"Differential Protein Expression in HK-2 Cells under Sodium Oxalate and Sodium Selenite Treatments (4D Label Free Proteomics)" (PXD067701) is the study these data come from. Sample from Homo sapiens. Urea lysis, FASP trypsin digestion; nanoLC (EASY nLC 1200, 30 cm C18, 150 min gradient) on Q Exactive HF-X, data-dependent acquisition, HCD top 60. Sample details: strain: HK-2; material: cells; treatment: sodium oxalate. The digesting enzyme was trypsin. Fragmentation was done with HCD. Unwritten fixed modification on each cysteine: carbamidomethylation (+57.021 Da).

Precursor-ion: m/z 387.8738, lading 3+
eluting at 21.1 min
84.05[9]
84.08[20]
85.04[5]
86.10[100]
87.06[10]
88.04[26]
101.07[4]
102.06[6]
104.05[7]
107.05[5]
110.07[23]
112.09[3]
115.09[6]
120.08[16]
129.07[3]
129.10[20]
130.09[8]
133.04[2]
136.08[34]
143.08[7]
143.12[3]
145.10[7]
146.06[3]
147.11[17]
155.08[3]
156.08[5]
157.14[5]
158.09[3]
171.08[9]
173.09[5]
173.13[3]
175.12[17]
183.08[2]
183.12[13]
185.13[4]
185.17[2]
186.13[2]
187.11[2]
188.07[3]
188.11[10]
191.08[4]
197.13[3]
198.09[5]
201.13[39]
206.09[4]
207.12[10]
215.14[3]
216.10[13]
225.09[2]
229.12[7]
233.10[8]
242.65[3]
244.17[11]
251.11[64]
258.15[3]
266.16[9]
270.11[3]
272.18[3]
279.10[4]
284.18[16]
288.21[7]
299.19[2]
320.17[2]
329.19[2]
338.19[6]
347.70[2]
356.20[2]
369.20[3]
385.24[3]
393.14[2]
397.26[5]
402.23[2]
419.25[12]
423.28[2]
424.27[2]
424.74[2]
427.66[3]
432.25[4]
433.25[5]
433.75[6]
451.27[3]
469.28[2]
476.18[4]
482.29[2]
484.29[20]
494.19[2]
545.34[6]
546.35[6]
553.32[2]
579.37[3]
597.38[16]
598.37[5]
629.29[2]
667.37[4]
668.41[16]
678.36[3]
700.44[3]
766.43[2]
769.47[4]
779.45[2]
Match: DYNTALSLHK
Estimated confidence: confident, 99%
Alternatives: none close
Modified residues: none | Chemical formula: C51H80N14O17 | Precursor mass error: +14.6 ppm | Bonds covered: 8 of 9 | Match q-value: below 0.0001 | From protein: RNA-binding protein 12B (RBM12B, Q8IXT5) | Location: 336-345 | Organism: Homo sapiens
Peaks accounted for:
immonium K-NH3: 84.08
immonium L/I: 86.10
immonium N: 87.06
a1: 88.04
immonium H: 110.07
y1-H2O: 129.10
y1-NH3: 130.09
immonium Y: 136.08
int. TA-CO: 145.10
y1: 147.11
int. TA-H2O: 155.08
int. TA: 173.09
int. LS-CO: 173.13
int. LS-H2O: 183.12
int. LS: 201.13
y4²⁺: 242.65
a2: 251.11
y2-H2O: 266.16
b2: 279.10
y2: 284.18
y5²⁺: 299.19
int. SLH-H2O: 320.17
int. SLH: 338.19
y7²⁺: 385.24
y3: 397.26
y8-H2O²⁺: 433.25
y8-NH3²⁺: 433.75
int. LSLH: 451.27
b4-H2O: 476.18
y4: 484.29
b4: 494.19
y5-H2O: 579.37
y5: 597.38
y6: 668.41
y7: 769.47